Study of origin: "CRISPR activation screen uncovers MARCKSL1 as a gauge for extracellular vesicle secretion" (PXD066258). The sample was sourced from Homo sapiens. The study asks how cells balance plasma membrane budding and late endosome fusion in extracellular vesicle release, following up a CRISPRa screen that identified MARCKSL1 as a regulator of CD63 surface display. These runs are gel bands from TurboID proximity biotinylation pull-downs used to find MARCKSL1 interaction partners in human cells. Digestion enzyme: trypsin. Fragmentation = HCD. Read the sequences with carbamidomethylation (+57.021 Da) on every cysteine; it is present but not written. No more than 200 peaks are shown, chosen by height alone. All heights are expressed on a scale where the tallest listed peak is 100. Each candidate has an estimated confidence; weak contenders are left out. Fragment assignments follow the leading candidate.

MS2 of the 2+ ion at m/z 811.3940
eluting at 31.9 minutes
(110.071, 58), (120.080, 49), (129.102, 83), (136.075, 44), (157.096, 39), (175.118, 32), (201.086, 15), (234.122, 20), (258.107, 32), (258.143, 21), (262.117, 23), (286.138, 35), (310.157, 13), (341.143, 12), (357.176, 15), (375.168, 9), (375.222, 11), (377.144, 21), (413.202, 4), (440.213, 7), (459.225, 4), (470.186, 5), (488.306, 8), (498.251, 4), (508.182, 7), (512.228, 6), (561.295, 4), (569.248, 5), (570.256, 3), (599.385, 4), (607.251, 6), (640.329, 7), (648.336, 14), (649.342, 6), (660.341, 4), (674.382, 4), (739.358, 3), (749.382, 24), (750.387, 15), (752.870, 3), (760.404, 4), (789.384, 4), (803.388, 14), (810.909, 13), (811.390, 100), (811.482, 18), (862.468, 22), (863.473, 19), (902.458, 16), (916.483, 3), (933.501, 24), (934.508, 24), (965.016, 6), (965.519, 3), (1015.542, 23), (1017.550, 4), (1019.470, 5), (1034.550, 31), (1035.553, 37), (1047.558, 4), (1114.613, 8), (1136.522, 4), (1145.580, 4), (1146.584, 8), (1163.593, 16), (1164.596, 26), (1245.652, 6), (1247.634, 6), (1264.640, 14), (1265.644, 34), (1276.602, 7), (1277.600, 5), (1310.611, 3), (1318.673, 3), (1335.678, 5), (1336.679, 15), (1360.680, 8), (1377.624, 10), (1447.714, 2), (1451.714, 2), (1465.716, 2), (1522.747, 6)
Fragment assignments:
512.228	y4+
640.329	y5+ +K
803.388	y6+ +Y
902.458	y7+ +V
1015.542	y8+ +I
1114.613	y9+ +V
1245.652	y10+ +M
1360.680	y11+ +D
262.117	b2+ +NF
377.144	b3+ +D
508.182	b4+ +M
607.251	b5+ +V
129.102	y1-H2O+
234.122	a2+
459.225	int. DMVI
570.256	int. YKDY
120.080	Imm-F
136.075	Imm-Y
Putative IDs:
1. NFDMVIVYKDYSK - 99%
Mods: none
Molecular formula: C75H112N16O22S
Theoretical neutral mass: 1620.7858 Da
Intensity explained: 28%
Backbone bonds with an ion: 8 of 12
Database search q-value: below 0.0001
From protein: FACT complex subunit SPT16 (SUPT16H, Q9Y5B9)
Location: 854-866
Precursor neutral mass: 1620.773 Da
Stretches of unproven order: N1-F2, D10-K13